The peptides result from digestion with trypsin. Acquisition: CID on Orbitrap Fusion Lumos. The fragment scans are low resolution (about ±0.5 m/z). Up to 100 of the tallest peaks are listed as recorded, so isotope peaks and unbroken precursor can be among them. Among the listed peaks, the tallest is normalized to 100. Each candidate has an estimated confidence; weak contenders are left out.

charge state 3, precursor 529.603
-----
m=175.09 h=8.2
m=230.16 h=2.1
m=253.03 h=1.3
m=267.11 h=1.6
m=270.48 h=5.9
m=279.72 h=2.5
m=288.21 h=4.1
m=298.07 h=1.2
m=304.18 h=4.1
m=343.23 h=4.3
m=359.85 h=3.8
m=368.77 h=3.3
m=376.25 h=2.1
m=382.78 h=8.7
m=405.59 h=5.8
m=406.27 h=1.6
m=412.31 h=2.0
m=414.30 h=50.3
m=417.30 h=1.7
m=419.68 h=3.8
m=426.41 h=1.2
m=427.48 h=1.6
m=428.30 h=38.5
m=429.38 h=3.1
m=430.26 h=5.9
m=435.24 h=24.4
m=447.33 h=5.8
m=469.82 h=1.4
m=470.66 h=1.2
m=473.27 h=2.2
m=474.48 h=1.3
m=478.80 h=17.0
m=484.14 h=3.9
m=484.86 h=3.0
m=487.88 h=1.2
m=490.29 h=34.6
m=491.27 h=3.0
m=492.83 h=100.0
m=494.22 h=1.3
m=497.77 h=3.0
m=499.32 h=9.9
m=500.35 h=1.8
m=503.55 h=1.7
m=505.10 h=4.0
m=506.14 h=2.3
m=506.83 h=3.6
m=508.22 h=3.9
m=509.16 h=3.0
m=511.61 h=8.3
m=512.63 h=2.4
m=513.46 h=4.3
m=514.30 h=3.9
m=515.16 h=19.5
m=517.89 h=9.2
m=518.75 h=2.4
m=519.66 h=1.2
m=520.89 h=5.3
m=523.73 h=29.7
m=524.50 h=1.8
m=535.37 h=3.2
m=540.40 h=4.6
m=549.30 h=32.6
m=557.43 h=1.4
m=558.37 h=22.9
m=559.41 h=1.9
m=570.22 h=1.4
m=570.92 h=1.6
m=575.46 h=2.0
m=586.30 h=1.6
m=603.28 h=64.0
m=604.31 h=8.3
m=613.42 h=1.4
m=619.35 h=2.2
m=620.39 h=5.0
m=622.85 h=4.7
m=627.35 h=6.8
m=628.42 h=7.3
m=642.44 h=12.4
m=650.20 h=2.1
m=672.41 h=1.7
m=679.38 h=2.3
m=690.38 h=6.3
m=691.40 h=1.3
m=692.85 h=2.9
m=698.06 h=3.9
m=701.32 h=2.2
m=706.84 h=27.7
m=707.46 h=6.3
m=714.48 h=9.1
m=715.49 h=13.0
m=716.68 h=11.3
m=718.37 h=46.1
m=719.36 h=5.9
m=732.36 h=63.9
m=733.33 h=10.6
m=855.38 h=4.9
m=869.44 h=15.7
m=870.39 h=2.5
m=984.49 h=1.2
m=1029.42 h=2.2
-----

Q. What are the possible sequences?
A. {"[TMT6plex]-LSQC[Carbamidomethyl]HELWER": "99%"}

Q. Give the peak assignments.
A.
y1 175.09
y2 304.18
b1 343.23
b2-H2O 412.31
b5 2+ 428.30
b2 430.26
y6 2+ 435.24
y3 490.29
y3 isotope 491.27
b6 2+ 492.83
y7 2+ 515.16
prec-H2O 3+ 523.73
b7 2+ 549.30
b3 558.37
b3 isotope 559.41
y4 603.28
y4 isotope 604.31
y9 2+ 622.85
b8 2+ 642.44
b4-NH3 701.32
b9 2+ 706.84
b4 718.37
b4 isotope 719.36
y5 732.36
y5 isotope 733.33
b5 855.38
y6 869.44
y6 isotope 870.39
b6 984.49
y7 1029.42

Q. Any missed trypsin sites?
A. No, none.

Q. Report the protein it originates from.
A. T-cell surface glycoprotein CD5 (CD5, P06127), residues 347 to 356.